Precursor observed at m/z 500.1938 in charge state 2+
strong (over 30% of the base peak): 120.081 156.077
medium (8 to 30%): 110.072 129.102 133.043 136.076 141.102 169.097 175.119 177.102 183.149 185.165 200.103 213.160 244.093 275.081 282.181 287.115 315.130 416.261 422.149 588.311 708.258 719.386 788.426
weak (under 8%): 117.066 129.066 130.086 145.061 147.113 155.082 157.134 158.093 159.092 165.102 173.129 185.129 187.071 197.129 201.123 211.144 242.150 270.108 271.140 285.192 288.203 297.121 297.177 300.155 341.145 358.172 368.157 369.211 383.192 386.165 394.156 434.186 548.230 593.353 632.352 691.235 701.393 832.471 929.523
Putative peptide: SGFC(+57.02)NFMH
Conf.: near certain, 99%
Precursor error: -0.8 ppm | Intensity explained: 36% | Bonds covered: 6 of 7 | Stretches of unproven order: S1-G2
Matched peaks:
mz,ion
156.077,y1
287.115,y2
434.186,y3
548.230,y4
708.258,y5
145.061,b2
691.235,y5-NH3
117.066,a2
422.149,FC(+57.02)N internal
110.072,imm H
120.081,imm F
133.043,imm C(cam)

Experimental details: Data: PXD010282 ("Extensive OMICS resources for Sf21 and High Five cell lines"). The study covers Spodoptera frugiperda and Trichoplusia ni. Sample conditions: strain: Sf21; material: cells; extract: tryptic peptides, high pH reversed-phase prefractionated; method: MaxQuant Andromeda peak list, HCD FTMS. The digestion used trypsin. Where isotope peaks gave a fragment's charge, it was converted to its singly charged m/z.